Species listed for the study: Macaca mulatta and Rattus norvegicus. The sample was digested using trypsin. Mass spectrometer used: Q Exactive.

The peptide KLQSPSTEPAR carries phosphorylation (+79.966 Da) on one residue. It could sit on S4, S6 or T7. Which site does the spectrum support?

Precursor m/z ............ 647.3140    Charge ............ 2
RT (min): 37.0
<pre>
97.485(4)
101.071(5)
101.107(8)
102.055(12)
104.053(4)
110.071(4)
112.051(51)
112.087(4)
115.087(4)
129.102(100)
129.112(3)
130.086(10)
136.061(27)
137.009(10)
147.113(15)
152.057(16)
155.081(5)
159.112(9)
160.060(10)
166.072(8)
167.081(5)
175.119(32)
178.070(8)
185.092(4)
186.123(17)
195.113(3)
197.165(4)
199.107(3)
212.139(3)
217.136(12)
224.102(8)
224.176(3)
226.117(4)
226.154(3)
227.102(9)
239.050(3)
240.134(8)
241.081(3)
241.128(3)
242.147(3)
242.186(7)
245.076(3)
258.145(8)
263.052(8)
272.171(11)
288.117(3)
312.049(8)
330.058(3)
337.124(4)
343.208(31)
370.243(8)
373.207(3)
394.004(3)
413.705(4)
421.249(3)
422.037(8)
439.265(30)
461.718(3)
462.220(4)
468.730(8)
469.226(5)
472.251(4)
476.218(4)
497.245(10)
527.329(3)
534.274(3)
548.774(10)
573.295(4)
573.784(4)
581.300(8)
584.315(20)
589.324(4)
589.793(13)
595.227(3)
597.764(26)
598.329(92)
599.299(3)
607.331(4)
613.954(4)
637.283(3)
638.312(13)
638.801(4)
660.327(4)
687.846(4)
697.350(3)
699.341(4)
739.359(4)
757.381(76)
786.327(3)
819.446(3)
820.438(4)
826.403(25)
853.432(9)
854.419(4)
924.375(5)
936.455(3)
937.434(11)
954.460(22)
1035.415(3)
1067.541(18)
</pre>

Modified at S4: KLQS(+79.97)PSTEPAR. Agreement with y6 at 660.327 and y7 at 757.381 is found for S4 but not for S6. Localization to S4 is in line with y5 at 573.295, y6 at 660.327 and y7 at 757.381; localization to T7 is not.

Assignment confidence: confident
Peak identities:
  598.329 prec-H3PO4^2+
  757.381 y7
  175.119 y1
  343.208 y3
  439.265 b4-H3PO4
  826.403 y8-H3PO4
  954.460 y9-H3PO4
  1067.541 y10-H3PO4
  638.312 prec-H2O^2+
  102.055 imm E
  853.432 b8-H3PO4
  370.243 b3
  101.107 a1
  242.186 b2
  101.071 imm Q
  924.375 y8
  573.295 y5
  413.705 y8-H3PO4^2+
  112.087 imm R-NH3
  472.251 y4
  739.359 y7-H2O
  476.218 b8^2+
  660.327 y6
  638.801 prec-NH3^2+
  129.112 imm R
  534.274 y10-H3PO4^2+
  1035.415 y9-NH3
  224.176 b2-H2O